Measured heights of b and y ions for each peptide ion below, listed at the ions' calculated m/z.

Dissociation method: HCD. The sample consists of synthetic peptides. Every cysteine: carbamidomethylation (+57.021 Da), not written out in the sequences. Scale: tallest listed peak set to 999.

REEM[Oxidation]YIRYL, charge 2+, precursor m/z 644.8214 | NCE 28
132.102|77 "y1";286.151|147 "b2";295.165|345 "y2";415.194|399 "b3";
451.266|80 "y3";497.742|999 "b7^2+";562.229|135 "b4";564.350|75 "y4";
579.274|304 "b8^2+";725.292|292 "b5";727.414|117 "y5";838.376|246 "b6";
874.449|192 "y6";1003.492|95 "y7";1132.534|162 "y8"

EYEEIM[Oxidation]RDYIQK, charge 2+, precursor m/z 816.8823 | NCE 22
147.113|494 "y1";275.171|974 "y2";388.255|195 "y3";551.319|926 "y4";
606.308|359 "y9^2+";623.258|120 "b9^2+";670.829|121 "y10^2+";743.830|399 "b11^2+";
752.361|615 "y11^2+";1082.446|766 "b8";1245.509|197 "b9";1358.593|999 "b10";
1486.652|472 "b11"

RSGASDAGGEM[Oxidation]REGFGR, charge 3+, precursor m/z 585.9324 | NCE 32
175.119|30 "y1";232.140|10 "y2";351.662|13 "b8^2+";361.191|15 "y6^2+";
434.708|90 "y7^2+";436.230|51 "y4";459.231|12 "b5";556.251|19 "y10^2+";
565.273|999 "y5";574.258|316 "b6";591.770|263 "y11^2+";596.262|14 "b12^2+";
645.295|26 "b7";660.784|24 "b13^2+";702.317|26 "b8";759.338|52 "b9";
762.828|22 "b15^2+";791.339|31 "b16^2+";800.344|42 "y16^2+";888.381|89 "b10"

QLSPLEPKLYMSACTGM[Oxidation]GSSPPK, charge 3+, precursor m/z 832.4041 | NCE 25
147.113|86 "y1";171.113|97 "y3^2+";242.150|594 "b2";244.166|81 "y2";
329.182|306 "b3";341.218|515 "y3";519.223|211 "y10^2+";572.304|76 "y6";
668.361|89 "b6";719.339|176 "y7";776.361|383 "y8";809.902|90 "b14^2+";
877.408|281 "y9";914.426|380 "y17^2+";1037.439|341 "y10";1084.015|783 "y20^2+";
1108.476|121 "y11";1127.531|999 "y21^2+";1195.508|182 "y12"

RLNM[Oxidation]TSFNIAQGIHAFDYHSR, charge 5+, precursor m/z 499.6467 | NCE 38
175.119|410 "y1";200.109|237 "y3^2+";262.151|455 "y2";266.139|159 "b4^2+";
270.192|168 "b2";281.640|203 "y4^2+";299.140|135 "y7^3+";344.826|77 "y8^3+";
384.235|999 "b3";399.210|287 "y3";448.206|49 "y7^2+";516.736|558 "y8^2+";
531.271|207 "b4";562.273|633 "y4";601.789|207 "y10^2+";632.318|121 "b5";
665.818|61 "y11^2+";677.300|235 "y5";701.337|448 "y12^2+";719.350|158 "b6";
824.369|427 "y6";895.406|569 "y7";980.462|59 "b8";1032.465|294 "y8";
1202.570|134 "y10"

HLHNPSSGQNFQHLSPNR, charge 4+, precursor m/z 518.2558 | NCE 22
175.119|21 "y1";251.150|24 "b2";251.630|341 "b4^2+";300.156|81 "b5^2+";
343.672|555 "b6^2+";362.198|39 "y6^2+";387.188|80 "b7^2+";388.209|82 "b3";
473.247|128 "y4";479.728|37 "b9^2+";495.564|155 "b13^3+";499.762|23 "y8^2+";
502.252|338 "b4";523.590|761 "y14^3+";533.259|82 "b14^3+";536.750|95 "b10^2+";
556.783|79 "y9^2+";561.605|130 "y15^3+";562.269|43 "b15^3+";586.331|102 "y5";
620.813|32 "y10^2+";644.986|90 "y17^3+";649.323|329 "y11^2+";674.313|42 "b12^2+";
692.839|999 "y12^2+";723.390|76 "y6";736.355|200 "y13^2+";742.843|25 "b13^2+";
784.882|351 "y14^2+"

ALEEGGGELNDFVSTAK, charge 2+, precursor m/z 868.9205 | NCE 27
147.113|149 "y1";185.128|983 "b2";218.150|235 "y2";314.171|552 "b3";
319.198|212 "y3";406.230|999 "y4";443.214|238 "b4";500.235|94 "b5";
505.298|302 "y5";557.257|69 "b6";614.278|75 "b7";647.817|68 "y13^2+";
652.366|228 "y6";712.339|144 "y14^2+";743.321|184 "b8";767.393|280 "y7";
776.860|152 "y15^2+";833.402|64 "y16^2+";856.405|64 "b9";881.436|630 "y8";
994.520|644 "y9";1085.475|47 "b11";1123.563|202 "y10";1180.584|349 "y11";
1237.606|436 "y12";1294.627|937 "y13";1331.611|39 "b13";1423.670|357 "y14";
1552.713|114 "y15"

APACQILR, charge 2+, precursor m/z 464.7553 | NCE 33
169.097|260 "b2";175.119|118 "y1";240.134|43 "b3";288.203|67 "y2";
345.192|40 "y5^2+";380.710|8 "y6^2+";400.165|11 "b4";401.287|69 "y3";
429.237|999 "y7^2+";528.224|7 "b5";529.346|160 "y4";641.308|8 "b6";
689.376|406 "y5";754.392|5 "b7";760.413|682 "y6";857.466|97 "y7"

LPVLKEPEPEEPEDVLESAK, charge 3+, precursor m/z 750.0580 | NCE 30
147.113|78 "y1";211.144|268 "b2";218.150|49 "y2";305.182|156 "y3";
310.213|257 "b3";389.247|14 "b7^2+";423.297|84 "b4";434.225|136 "y4";
453.768|83 "b8^2+";494.253|999 "y9^2+";502.295|41 "b9^2+";547.309|194 "y5";
551.392|68 "b5";558.775|12 "y10^2+";566.816|106 "b10^2+";631.337|130 "b11^2+";
646.377|125 "y6";671.822|460 "y12^2+";680.434|186 "b6";736.344|10 "y13^2+";
744.385|29 "b13^2+";761.404|215 "y7";777.487|19 "b7";784.870|43 "y14^2+";
801.898|19 "b14^2+";849.391|11 "y15^2+";851.433|19 "b15^2+";890.447|151 "y8";
906.529|281 "b8";913.439|83 "y16^2+";969.981|102 "y17^2+";987.499|922 "y9";
1019.515|117 "y18^2+";1051.531|51 "b19^2+";1068.041|65 "y19^2+";1116.542|201 "y10";
1132.625|52 "b10";1245.584|66 "y11";1261.667|112 "b11";1342.637|155 "y12";
1568.733|93 "y14";1697.775|12 "y15"

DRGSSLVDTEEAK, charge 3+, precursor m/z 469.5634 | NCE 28
147.113|35 "y1";218.150|75 "y2";289.145|18 "y5^2+";308.656|17 "b6^2+";
346.659|12 "y6^2+";347.193|41 "y3";358.190|9 "b7^2+";396.193|33 "y7^2+";
416.189|13 "b4";452.735|3 "y8^2+";466.228|8 "b9^2+";476.235|75 "y4";
503.221|314 "b5";577.283|208 "y5";616.305|999 "b6";692.310|759 "y6";
715.373|78 "b7";791.378|201 "y7";830.400|31 "b8";904.462|4 "y8"

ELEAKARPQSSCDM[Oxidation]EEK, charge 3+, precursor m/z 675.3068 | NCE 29
147.113|221 "y1";243.134|437 "b2";276.155|331 "y2";372.177|219 "b3";
399.727|48 "b7^2+";405.198|40 "y3";443.214|52 "b4";552.233|244 "y4";
571.309|25 "b5";613.737|70 "y10^2+";679.330|28 "b12^2+";691.787|123 "y11^2+";
727.306|848 "y12^2+";736.844|273 "b13^2+";791.353|507 "y13^2+";798.447|33 "b7";
810.361|73 "b14^2+";826.872|999 "y14^2+";874.883|175 "b15^2+";891.393|932 "y15^2+";
914.323|20 "y7";939.404|123 "b16^2+";947.935|37 "y16^2+";1001.355|48 "y8";
1226.466|42 "y10"

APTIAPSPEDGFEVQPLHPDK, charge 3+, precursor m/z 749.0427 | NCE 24
147.113|81 "y1";169.097|102 "b2";270.145|145 "b3";359.193|222 "y3";
383.229|180 "b4";454.266|287 "b5";467.261|32 "y8^2+";496.251|35 "y4";
706.388|315 "y6";804.389|217 "y14^2+";834.447|112 "y7";847.905|51 "y15^2+";
896.431|999 "y16^2+";931.950|472 "y17^2+";933.515|93 "y8";943.968|57 "b18^2+";
979.473|43 "b10";988.492|122 "y18^2+";1036.495|107 "b11";1039.016|156 "y19^2+";
1062.558|53 "y9";1266.648|47 "y11";1312.606|76 "b13";1411.674|42 "b14"